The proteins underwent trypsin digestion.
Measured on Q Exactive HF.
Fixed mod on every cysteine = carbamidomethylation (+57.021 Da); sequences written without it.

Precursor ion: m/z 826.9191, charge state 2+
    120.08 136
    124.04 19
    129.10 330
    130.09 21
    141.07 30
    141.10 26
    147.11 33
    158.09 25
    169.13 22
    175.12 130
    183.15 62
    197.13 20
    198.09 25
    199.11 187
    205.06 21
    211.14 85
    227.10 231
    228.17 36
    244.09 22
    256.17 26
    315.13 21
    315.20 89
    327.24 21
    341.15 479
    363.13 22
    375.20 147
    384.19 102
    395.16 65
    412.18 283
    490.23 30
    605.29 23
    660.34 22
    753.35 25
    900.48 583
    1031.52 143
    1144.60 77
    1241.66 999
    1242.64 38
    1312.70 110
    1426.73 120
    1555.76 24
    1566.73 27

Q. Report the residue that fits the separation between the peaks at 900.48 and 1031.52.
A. A difference of 131.04 is observed; it matches methionine (M), residue mass 131.04.

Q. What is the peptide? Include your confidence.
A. PENAPLMPVTIDAER
Reliability: 0.99
Other possibilities: -

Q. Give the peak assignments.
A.
  1241.66 y11
  900.48 y8
  341.15 b3
  412.18 b4
  227.10 b2
  199.11 a2
  375.20 y3
  1031.52 y9
  175.12 y1
  1426.73 y13
  1312.70 y12
  384.19 a4
  211.14 int PL
  1144.60 y10
  395.16 b4-NH3
  183.15 int PL-CO
  490.23 y4
  158.09 y1-NH3
  753.35 b7
  1555.76 y14
  605.29 b6-NH3
  244.09 int EN
  169.13 int PV-CO
  315.13 int ENA
  197.13 int PV